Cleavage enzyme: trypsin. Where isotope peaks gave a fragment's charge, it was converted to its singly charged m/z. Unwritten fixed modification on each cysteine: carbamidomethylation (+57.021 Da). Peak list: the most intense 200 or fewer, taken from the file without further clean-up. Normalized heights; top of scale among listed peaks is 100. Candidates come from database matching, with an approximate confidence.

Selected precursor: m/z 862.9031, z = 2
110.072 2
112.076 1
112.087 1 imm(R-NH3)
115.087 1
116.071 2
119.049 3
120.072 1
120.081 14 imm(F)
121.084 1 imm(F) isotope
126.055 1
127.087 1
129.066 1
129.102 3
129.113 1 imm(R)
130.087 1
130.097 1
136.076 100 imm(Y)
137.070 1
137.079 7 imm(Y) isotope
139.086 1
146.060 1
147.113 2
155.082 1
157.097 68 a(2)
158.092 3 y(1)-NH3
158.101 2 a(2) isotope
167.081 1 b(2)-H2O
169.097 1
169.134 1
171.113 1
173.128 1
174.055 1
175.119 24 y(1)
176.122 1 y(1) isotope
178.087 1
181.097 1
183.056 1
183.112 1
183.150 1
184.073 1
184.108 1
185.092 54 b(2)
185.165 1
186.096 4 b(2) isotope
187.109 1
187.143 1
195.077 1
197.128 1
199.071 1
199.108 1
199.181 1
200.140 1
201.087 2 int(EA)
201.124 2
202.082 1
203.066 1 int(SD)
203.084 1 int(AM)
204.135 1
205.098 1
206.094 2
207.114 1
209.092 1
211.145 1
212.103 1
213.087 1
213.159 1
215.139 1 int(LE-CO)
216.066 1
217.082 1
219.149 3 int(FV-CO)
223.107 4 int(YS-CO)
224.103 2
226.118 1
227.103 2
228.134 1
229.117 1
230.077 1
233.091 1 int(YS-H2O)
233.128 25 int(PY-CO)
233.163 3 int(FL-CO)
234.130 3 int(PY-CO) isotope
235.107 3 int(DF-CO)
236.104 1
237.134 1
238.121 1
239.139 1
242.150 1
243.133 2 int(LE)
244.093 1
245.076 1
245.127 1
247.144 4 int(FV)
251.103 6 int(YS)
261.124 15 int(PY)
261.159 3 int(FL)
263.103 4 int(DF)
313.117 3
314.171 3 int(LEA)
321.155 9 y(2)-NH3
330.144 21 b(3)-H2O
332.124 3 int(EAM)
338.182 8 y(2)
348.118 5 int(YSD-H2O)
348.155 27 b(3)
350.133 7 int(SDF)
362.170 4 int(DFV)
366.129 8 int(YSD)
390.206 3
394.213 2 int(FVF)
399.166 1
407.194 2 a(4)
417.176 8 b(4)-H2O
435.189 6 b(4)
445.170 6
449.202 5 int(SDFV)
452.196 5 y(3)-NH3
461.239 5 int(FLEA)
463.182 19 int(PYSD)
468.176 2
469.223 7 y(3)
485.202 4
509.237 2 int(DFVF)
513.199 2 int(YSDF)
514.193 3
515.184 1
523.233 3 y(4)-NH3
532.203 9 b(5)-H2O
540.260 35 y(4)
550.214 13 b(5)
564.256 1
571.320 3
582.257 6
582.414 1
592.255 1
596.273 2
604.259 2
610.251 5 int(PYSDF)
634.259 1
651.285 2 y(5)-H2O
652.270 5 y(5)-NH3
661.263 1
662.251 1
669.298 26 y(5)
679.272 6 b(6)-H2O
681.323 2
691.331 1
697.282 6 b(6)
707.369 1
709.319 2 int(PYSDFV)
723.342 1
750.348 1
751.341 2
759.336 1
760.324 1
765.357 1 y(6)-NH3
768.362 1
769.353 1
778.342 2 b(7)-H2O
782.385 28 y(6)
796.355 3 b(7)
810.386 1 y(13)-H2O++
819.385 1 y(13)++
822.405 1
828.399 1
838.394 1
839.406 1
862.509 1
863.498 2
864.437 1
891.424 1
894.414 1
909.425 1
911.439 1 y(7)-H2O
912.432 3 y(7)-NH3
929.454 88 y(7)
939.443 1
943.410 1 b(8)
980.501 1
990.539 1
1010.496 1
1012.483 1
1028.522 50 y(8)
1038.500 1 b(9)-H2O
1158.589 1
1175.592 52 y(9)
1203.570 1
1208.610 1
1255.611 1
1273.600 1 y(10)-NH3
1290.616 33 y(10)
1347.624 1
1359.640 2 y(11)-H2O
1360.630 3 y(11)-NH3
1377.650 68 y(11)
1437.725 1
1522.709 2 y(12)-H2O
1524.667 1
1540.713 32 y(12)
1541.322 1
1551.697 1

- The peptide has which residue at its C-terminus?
  Arginine (R).

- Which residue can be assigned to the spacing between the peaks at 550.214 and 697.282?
  Observed difference: 147.068. Matching residue: phenylalanine (F). Residue mass: 147.068.

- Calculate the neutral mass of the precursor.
  Evaluating 2 × (m/z − 1.00728) gives 1723.792 Da.

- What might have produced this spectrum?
  SPYSDFVFLEAMYR (0.99)

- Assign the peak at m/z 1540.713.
  m/z 1540.713 is due to y(12), that is, the last 12 residues (YSDFVFLEAMYR), charge 1+.

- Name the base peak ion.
  m/z 136.076 is assigned as imm(Y), that is, the immonium ion of tyrosine.